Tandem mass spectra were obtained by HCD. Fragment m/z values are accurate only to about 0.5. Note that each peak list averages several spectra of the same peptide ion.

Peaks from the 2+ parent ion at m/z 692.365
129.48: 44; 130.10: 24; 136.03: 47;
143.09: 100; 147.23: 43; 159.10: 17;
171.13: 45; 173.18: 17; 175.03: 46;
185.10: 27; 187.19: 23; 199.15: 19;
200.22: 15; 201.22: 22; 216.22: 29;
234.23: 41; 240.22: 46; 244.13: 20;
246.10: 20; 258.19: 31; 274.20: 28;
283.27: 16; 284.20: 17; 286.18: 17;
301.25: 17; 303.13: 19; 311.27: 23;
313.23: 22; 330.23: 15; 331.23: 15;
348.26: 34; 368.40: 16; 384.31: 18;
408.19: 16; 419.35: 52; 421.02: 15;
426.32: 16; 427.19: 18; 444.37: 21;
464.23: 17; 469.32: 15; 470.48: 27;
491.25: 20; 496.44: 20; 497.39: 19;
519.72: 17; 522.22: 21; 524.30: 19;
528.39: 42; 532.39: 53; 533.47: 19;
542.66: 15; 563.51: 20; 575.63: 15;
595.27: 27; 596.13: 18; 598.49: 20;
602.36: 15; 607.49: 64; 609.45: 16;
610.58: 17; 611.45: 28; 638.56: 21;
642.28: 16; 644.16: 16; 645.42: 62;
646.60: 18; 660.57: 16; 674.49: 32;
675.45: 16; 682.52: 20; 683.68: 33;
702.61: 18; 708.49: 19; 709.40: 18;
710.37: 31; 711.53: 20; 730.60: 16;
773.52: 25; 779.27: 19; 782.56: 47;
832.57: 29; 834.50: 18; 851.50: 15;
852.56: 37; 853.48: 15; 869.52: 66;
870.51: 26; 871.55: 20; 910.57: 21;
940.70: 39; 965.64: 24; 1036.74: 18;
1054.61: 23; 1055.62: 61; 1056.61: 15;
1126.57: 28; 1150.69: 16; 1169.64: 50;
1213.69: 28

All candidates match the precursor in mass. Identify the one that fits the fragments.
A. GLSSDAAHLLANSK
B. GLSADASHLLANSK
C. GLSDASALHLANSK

B, i.e. GLSADASHLLANSK. Matched b and y ions by option: 22 for A, 26 for B and 24 for C.

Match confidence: 99%
Peak labels:
143.09	a2
147.23	y1
171.13	b2
216.22	y2-H2O
234.23	y2
240.22	b3-H2O
258.19	b3
301.25	a4
311.27	b4-H2O
330.23	y3-H2O
348.26	y3
419.35	y4
426.32	b5-H2O
444.37	b5
528.39	y10^2+
532.39	y5
533.47	y5 M+1
602.36	b7
607.49	y12^2+
645.42	y6
646.60	y6 M+1
683.68	p-H2O^2+
782.56	y7
834.50	b9-H2O
851.50	y8-H2O
852.56	b9
853.48	b9 M+1
869.52	y8
870.51	y8 M+1
940.70	y9
965.64	b10
1036.74	b11
1055.62	y10
1056.61	y10 M+1
1126.57	y11
1150.69	b12
1213.69	y12